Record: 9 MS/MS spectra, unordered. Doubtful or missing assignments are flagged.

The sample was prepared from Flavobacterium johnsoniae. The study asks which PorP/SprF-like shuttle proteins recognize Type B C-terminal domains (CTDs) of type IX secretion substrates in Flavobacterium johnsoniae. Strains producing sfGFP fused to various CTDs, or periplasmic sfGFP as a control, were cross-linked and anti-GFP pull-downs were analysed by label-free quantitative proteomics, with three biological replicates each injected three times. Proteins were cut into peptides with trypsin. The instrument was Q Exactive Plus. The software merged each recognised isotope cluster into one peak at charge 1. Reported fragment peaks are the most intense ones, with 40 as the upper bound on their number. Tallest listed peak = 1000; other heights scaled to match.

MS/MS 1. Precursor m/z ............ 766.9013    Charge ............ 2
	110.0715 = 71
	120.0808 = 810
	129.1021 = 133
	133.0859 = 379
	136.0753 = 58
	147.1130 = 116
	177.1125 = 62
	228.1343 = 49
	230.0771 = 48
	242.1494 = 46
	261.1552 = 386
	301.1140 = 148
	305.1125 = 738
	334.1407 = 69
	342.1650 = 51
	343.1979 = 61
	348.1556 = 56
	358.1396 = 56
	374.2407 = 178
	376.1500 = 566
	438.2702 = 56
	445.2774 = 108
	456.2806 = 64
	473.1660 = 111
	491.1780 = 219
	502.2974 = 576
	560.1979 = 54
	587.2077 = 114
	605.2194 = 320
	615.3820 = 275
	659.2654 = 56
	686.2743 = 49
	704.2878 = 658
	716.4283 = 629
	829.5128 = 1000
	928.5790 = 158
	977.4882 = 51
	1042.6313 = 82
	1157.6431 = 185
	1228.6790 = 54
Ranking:
1. (fo)-EFADNVITIGAINK (fairly high)
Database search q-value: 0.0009 | Species: Flavobacterium johnsoniae | Neutral mass: 1531.788 Da
Explained peaks:
147.1130,y_1
261.1552,y_2
374.2407,y_3
445.2774,y_4
502.2974,y_5
615.3820,y_6
716.4283,y_7
829.5128,y_8
928.5790,y_9
1042.6313,y_10
1157.6431,y_11
1228.6790,y_12
305.1125,b_2
376.1500,b_3
491.1780,b_4
605.2194,b_5
704.2878,b_6
129.1021,y_1-H2O
456.2806,y_9-NH3²⁺
358.1396,b_3-H2O
473.1660,b_4-H2O
587.2077,b_5-H2O
686.2743,b_6-H2O
348.1556,a_3
228.1343,int IN
230.0771,int DN
242.1494,int IGA
301.1140,int ADN
334.1407,int FAD
343.1979,int TIGA
120.0808,imm(F)

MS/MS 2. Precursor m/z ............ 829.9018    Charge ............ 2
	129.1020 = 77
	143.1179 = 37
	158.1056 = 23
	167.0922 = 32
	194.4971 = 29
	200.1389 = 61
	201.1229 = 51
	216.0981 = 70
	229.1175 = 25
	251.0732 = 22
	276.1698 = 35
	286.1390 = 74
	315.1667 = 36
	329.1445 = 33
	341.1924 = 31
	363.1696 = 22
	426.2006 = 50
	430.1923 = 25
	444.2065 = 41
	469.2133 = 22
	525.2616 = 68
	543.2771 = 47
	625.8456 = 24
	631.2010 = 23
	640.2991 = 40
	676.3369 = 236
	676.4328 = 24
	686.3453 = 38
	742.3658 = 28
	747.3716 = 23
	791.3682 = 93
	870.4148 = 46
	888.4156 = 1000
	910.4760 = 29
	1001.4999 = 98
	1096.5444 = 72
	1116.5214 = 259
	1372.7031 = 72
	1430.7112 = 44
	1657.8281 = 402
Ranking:
1. EVTNVDLPN(deam)GGTTNAR (fairly high)
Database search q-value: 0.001 | Species: Flavobacterium johnsoniae | Neutral mass: 1657.789 Da
Explained peaks:
676.3369,y_7
791.3682,y_8
888.4156,y_9
1001.4999,y_10
1116.5214,y_11
229.1175,b_2
444.2065,b_4
543.2771,b_5
870.4148,y_9-H2O
426.2006,b_4-H2O
525.2616,b_5-H2O
640.2991,b_6-H2O
201.1229,a_2
216.0981,int TN
315.1667,int VTN
329.1445,int NVD
430.1923,int TNVD

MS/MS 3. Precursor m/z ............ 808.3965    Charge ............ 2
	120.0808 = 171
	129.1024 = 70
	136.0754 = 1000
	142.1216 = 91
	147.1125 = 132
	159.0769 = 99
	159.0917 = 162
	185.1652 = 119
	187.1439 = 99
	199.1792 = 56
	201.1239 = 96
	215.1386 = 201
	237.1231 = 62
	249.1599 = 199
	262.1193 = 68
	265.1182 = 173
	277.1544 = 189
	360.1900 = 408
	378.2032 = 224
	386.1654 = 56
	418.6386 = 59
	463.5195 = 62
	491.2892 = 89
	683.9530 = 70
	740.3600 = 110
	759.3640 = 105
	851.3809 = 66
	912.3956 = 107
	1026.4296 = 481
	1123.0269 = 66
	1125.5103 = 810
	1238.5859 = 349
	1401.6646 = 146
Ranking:
1. ITYLVND(cam)TFDTEK (low)
2. ITYLVNDTFD(cam)TEK (very low)
3. ITYLVNDTFDTE(cam)K (very low)
Too few site-determining ions to place the modification firmly.
Neutral mass: 1614.778 Da
Explained peaks for the leading candidate:
147.1125,y_1
740.3600,y_6
912.3956,y_7
1026.4296,y_8
1125.5103,y_9
1238.5859,y_10
1401.6646,y_11
215.1386,b_2
378.2032,b_3
491.2892,b_4
129.1024,y_1-H2O
360.1900,b_3-H2O
187.1439,a_2
237.1231,int TY-CO
249.1599,int YL-CO
265.1182,int TY
277.1544,int YL
386.1654,int VND(cam)
120.0808,imm(F)
136.0754,imm(Y)

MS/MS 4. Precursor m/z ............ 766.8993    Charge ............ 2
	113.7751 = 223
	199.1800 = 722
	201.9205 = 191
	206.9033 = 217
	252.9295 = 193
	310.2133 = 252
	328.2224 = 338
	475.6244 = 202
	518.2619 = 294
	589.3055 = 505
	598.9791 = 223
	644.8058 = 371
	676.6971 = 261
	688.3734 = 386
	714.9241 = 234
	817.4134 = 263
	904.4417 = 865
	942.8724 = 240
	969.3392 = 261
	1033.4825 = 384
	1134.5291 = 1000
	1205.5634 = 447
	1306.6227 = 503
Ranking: unknown
Neutral mass: 1531.784 Da

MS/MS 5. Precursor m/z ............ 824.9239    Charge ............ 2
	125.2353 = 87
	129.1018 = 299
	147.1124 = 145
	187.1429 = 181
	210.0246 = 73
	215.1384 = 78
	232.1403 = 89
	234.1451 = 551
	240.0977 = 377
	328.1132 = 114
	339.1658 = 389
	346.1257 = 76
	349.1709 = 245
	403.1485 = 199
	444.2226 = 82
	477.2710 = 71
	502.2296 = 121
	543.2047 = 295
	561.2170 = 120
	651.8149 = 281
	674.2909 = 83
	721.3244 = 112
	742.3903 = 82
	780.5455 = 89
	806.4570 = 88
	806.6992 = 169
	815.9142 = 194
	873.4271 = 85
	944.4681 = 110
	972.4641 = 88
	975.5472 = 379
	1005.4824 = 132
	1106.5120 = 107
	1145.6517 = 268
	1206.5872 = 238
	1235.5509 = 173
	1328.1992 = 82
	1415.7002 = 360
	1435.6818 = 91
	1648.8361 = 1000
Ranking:
1. (fo)-STEGTGIANLTVKDSK (medium)
2. S(fo)TEGTGIANLTVKDSK (very low)
3. ST(fo)EGTGIANLTVKDSK (very low)
Too few site-determining ions to place the modification firmly.
Species: Flavobacterium johnsoniae | Neutral mass: 1647.833 Da
Explained peaks for the leading candidate:
147.1124,y_1
234.1451,y_2
349.1709,y_3
477.2710,y_4
975.5472,y_9
1145.6517,y_11
346.1257,b_3
403.1485,b_4
561.2170,b_6
674.2909,b_7
972.4641,b_10
1415.7002,b_14
129.1018,y_1-H2O
328.1132,b_3-H2O
543.2047,b_6-H2O
944.4681,a_10
815.9142,precursor-H2O²⁺
1648.8361,precursor
187.1429,int LT-CO
215.1384,int LT

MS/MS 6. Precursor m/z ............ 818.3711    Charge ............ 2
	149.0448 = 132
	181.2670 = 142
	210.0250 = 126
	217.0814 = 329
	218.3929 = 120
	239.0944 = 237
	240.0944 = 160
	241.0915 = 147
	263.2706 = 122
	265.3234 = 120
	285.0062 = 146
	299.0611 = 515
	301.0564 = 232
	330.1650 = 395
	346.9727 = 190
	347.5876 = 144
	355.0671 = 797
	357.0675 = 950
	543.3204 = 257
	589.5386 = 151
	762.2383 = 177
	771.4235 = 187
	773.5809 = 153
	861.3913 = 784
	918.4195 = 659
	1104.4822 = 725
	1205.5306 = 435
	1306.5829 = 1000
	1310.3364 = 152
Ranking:
1. TDITTD(cam)APETTEER (very low)
2. TDITTDAPETTE(cam)ER (very low)
3. TDITTDAPETTEE(cam)R (very low)
4. TDITTDAPE(cam)TTEER (very low)
Too few site-determining ions to place the modification firmly.
Neutral mass: 1634.728 Da
Explained peaks for the leading candidate:
861.3913,y_7
1104.4822,y_9
1205.5306,y_10
1306.5829,y_11
217.0814,b_2
330.1650,b_3

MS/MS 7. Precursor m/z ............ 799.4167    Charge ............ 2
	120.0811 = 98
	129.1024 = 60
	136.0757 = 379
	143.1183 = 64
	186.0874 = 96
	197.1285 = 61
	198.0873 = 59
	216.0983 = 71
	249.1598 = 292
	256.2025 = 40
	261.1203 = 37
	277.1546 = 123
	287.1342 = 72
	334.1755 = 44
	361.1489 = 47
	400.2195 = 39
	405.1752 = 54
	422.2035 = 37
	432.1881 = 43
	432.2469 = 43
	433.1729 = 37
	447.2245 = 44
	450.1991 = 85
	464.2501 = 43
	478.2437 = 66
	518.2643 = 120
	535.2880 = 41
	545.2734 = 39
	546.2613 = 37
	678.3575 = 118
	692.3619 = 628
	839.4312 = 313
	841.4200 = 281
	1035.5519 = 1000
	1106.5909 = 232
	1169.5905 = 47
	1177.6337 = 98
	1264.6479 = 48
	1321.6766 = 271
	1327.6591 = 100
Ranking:
1. LYGSAAPVFPYD(cam)LK (medium)
Neutral mass: 1596.819 Da
Explained peaks:
432.2469,y_3
692.3619,y_5
839.4312,y_6
1035.5519,y_8
1106.5909,y_9
1177.6337,y_10
1264.6479,y_11
1321.6766,y_12
277.1546,b_2
334.1755,b_3
129.1024,y_1-H2O
545.2734,b_6-H2O
249.1598,a_2
197.1285,int PV
198.0873,int GSA-H2O
216.0983,int GSA
287.1342,int GSAA
433.1729,int PYD(cam)
120.0811,imm(F)
136.0757,imm(Y)

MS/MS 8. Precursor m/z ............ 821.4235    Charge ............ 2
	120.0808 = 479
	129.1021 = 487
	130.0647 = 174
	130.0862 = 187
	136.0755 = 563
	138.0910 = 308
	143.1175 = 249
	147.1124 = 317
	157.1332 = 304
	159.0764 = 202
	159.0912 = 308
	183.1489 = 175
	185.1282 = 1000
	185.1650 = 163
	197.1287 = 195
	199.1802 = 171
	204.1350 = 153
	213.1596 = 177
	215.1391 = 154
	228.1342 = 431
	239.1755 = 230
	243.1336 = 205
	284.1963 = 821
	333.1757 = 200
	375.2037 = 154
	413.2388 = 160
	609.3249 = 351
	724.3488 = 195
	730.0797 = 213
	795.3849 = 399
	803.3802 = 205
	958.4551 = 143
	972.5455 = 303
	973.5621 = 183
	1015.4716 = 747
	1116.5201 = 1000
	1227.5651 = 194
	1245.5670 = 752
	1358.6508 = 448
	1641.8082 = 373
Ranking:
1. IAVLETGYADYLE(cam)K (medium)
Neutral mass: 1640.832 Da
Explained peaks:
147.1124,y_1
333.1757,y_2
609.3249,y_4
724.3488,y_5
795.3849,y_6
958.4551,y_7
1015.4716,y_8
1116.5201,y_9
1245.5670,y_10
1358.6508,y_11
185.1282,b_2
284.1963,b_3
129.1021,y_1-H2O
130.0862,y_1-NH3
1227.5651,y_10-H2O
157.1332,a_2
159.0764,int TG
185.1650,int VL-CO
213.1596,int VL
215.1391,int LE-CO
243.1336,int LE
413.2388,int AVLE
136.0755,imm(Y)

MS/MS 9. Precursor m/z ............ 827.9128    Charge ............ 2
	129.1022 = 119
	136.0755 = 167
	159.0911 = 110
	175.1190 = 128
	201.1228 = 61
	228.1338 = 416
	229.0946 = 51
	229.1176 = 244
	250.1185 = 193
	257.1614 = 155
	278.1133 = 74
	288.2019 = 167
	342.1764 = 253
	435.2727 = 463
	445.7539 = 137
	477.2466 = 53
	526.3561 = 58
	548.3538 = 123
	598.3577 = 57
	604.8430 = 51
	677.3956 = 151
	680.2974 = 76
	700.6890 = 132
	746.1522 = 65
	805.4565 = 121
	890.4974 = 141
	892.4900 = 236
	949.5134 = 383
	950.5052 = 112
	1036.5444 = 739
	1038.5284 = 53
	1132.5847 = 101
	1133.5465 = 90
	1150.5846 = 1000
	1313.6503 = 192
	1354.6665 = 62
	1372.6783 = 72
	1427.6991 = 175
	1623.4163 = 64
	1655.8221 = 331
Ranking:
1. LNNYNSGSQEIFLR (medium)
Neutral mass: 1653.811 Da
Explained peaks:
175.1190,y_1
288.2019,y_2
435.2727,y_3
548.3538,y_4
677.3956,y_5
805.4565,y_6
892.4900,y_7
949.5134,y_8
1036.5444,y_9
1150.5846,y_10
1313.6503,y_11
1427.6991,y_12
228.1338,b_2
342.1764,b_3
1132.5847,y_10-H2O
1133.5465,y_10-NH3
229.0946,int NN
250.1185,int NY-CO
278.1133,int NY
136.0755,imm(Y)